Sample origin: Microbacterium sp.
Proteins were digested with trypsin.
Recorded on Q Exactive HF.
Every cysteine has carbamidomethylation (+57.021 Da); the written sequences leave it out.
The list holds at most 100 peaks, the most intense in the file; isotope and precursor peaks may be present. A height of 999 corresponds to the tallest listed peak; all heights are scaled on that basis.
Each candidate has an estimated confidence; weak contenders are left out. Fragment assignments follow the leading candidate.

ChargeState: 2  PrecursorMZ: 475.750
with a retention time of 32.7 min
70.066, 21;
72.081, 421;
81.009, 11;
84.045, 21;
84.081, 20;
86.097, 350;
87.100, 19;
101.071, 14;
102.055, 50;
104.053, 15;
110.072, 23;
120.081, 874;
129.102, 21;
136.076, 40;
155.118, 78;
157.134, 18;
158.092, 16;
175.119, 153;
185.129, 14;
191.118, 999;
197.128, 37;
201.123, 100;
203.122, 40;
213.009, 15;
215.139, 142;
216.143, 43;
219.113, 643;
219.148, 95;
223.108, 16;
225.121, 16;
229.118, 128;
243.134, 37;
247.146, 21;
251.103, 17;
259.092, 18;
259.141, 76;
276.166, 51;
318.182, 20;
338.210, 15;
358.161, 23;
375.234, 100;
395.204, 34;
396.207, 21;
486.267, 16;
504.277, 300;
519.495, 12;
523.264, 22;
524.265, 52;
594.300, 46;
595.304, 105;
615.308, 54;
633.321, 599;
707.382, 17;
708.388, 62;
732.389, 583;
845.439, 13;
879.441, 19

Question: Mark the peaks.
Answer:
m/z 175.119: y1 +R
m/z 276.166: y2 +T
m/z 375.234: y3 +V
m/z 504.277: y4 +E
m/z 633.321: y5 +E
m/z 732.389: y6 +V
m/z 219.113: b2 +AF
m/z 318.182: b3 +V
m/z 158.092: y1-NH3
m/z 259.141: y2-NH3
m/z 486.267: y4-H2O
m/z 615.308: y5-H2O
m/z 191.118: a2
m/z 201.123: internal VT
m/z 219.148: internal FV-CO
m/z 229.118: internal VE
m/z 247.146: internal FV
m/z 259.092: internal EE
m/z 358.161: internal VEE
m/z 72.081: V immonium
m/z 84.045: E-H2O immonium
m/z 102.055: E immonium
m/z 120.081: F immonium

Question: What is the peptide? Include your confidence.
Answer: AFVEEVTR, near certain

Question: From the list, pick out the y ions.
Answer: y1, y2, y3, y4, y5 and y6.

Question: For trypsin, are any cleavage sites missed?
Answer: None.

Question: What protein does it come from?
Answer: Phosphoribosylamine--glycine ligase (purD, A0AAJ5VC76, Microbacterium maritypicum), residues 239 to 246.